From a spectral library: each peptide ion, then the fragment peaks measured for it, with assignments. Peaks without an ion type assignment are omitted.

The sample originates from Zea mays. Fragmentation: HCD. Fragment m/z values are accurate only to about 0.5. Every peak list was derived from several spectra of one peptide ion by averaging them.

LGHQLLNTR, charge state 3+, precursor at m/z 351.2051
143.16	9	a2
157.13	17	y1-H2O
158.11	25	y1-NH3
171.13	13	b2
175.14	88	y1
259.20	20	y2-NH3
276.24	33	y2
290.21	11	b3-H2O
308.24	37	b3
372.27	9	y3-H2O
390.29	100	y3
391.23	23	y3 isotope
436.28	41	b4
503.37	45	y4
532.32	6	b5-NH3
549.43	16	b5
616.49	31	y5
617.46	6	y5 isotope
744.52	42	y6
745.53	10	y6 isotope
Reliability: near certain, 99%